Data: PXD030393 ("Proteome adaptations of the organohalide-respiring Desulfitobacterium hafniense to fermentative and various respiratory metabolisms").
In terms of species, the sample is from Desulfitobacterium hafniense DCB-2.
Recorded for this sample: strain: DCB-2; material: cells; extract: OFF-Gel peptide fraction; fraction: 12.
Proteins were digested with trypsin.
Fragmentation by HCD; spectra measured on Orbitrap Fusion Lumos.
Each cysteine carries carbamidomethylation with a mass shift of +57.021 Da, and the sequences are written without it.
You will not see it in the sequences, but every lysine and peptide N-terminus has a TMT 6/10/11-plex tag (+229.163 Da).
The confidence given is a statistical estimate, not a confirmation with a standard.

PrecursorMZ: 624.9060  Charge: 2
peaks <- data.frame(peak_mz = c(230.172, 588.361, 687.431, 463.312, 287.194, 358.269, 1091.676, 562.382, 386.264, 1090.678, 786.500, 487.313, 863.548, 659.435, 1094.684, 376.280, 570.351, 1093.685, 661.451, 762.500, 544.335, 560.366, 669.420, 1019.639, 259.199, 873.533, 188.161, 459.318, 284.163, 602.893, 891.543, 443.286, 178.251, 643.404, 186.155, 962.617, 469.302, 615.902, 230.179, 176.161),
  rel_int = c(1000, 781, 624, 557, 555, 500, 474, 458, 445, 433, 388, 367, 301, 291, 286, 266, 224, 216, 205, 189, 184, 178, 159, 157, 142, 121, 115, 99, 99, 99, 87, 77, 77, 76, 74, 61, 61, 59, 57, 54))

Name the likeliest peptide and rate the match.
GVTTVVSK (high, 99%)

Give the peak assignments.
ion	m/z
tag ion	230.172
a1	259.199
b1	287.194
a2	358.269
y1	376.280
b2	386.264
a3	459.318
y2	463.312
b3-H2O	469.302
b3	487.313
a4	560.366
y3	562.382
b4-H2O	570.351
b4	588.361
parent-H2O(2+)	615.902
a5	659.435
y4	661.451
b5-H2O	669.420
b5	687.431
y5	762.500
b6	786.500
y6	863.548
b7	873.533
y7	962.617

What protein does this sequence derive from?
Pantothenate synthetase (panC, B8FZE0), residues 127 to 134.